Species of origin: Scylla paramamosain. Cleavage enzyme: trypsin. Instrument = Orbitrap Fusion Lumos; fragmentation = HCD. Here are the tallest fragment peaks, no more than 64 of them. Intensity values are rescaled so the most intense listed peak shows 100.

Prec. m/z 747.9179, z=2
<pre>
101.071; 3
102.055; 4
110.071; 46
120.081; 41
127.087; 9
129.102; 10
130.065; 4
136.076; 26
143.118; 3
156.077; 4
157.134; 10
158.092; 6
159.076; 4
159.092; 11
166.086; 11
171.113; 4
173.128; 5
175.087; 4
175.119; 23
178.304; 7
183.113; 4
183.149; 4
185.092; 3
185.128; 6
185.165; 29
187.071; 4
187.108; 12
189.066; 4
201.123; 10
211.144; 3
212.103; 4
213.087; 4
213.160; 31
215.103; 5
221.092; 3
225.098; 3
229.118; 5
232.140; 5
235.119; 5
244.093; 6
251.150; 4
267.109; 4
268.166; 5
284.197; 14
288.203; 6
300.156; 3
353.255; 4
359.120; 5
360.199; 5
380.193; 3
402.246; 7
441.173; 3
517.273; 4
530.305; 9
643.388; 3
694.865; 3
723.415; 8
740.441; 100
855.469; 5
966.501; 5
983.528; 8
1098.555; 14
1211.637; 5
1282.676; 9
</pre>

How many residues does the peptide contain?
14 residues long.

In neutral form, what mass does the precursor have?
1493.821 Da, obtained as 2 × (m/z − 1.00728).

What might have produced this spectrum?
VIAIDQDPLGIQGR, 99%

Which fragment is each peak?
y7 at 740.441, b2 at 213.160, a2 at 185.165, y1 at 175.119, b3 at 284.197, y10 at 1098.555, int(ID-CO) at 201.123, int(IA-CO) at 157.134, y5 at 530.305, y12 at 1282.676, y9 at 983.528, y7-NH3 at 723.415, int(IA) at 185.128, int(DQ) at 244.093, y1-NH3 at 158.092, y3 at 360.199, y9-NH3 at 966.501, y11 at 1211.637, int(PLG) at 268.166, int(DQD) at 359.120, y8 at 855.469, y2 at 232.140, int(ID) at 229.118, int(PL-CO) at 183.149, int(LG) at 171.113, int(DP) at 213.087, int(PL) at 211.144, int(AID) at 300.156, imm. Q at 101.071, int(LG-CO) at 143.118, int(DP-CO) at 185.092, y6 at 643.388

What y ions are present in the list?
y1, y2, y3, y5, y6, y7, y8, y9, y10, y11 and y12.

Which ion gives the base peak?
It is y7 at m/z 740.441: the last 7 residues (PLGIQGR), charge 1+.

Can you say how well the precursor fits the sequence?
That is an error of +0.7 ppm, since the calculated m/z is 747.9174.

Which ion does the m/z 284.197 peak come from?
The ion observed at m/z 284.197 is b3. It represents the first 3 residues (VIA), charge 1+.